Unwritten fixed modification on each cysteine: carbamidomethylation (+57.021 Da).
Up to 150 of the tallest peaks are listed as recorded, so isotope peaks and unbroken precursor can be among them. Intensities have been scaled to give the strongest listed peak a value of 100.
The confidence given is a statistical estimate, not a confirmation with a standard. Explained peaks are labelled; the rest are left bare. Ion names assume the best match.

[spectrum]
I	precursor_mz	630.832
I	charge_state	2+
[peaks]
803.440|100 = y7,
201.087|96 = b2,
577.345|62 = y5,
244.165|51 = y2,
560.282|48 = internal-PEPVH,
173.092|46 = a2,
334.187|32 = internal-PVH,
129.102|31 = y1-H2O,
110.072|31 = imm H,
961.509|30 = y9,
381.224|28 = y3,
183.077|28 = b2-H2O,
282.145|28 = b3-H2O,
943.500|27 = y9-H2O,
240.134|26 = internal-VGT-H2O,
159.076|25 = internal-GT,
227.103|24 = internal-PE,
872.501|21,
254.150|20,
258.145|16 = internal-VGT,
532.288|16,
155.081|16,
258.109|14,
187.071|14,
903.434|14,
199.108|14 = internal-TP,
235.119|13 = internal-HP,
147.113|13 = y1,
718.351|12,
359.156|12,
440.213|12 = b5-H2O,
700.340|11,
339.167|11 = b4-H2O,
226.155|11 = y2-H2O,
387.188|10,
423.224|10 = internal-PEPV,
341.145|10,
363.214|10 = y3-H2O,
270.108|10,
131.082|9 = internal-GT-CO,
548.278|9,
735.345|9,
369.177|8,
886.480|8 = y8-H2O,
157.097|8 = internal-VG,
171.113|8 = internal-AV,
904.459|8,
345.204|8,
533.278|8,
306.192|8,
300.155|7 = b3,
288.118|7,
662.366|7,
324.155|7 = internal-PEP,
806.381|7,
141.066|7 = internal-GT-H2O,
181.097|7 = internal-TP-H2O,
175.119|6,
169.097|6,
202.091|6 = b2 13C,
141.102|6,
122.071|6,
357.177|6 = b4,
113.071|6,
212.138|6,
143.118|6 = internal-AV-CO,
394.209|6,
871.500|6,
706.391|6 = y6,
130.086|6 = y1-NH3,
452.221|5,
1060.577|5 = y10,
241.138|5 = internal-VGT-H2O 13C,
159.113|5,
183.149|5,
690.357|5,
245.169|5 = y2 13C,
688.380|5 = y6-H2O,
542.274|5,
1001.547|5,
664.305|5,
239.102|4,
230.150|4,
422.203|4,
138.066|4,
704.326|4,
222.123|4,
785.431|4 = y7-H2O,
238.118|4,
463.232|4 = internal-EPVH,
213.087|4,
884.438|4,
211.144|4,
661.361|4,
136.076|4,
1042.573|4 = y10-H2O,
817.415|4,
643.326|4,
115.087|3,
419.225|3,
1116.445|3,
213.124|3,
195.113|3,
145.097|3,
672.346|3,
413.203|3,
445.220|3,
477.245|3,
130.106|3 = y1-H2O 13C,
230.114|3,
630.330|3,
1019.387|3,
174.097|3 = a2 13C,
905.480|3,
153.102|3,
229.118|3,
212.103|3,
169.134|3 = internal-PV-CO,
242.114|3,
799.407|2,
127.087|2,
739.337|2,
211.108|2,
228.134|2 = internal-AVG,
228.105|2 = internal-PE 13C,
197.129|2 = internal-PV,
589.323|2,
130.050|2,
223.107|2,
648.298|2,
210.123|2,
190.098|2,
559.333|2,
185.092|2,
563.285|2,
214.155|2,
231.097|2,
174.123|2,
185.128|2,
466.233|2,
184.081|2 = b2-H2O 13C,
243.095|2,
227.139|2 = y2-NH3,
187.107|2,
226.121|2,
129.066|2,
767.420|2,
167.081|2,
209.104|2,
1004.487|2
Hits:
#1 EAVGTPEPVHPK, 99%
Modifications: none
Elemental formula: C56H89N15O18
Matched intensity: 66%
Cleavages seen: 9 of 11
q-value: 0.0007
Protein's organism: Spodoptera frugiperda

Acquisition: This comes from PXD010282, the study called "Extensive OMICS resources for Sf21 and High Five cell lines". Organisms in this study: Spodoptera frugiperda and Trichoplusia ni. Recorded for this sample: strain: Sf21; material: cells; extract: tryptic peptides, high pH reversed-phase prefractionated; method: MaxQuant Andromeda peak list, HCD FTMS. The peptides result from digestion with trypsin. Multiply charged fragments may be listed at their singly charged m/z, since the data were charge-deconvoluted.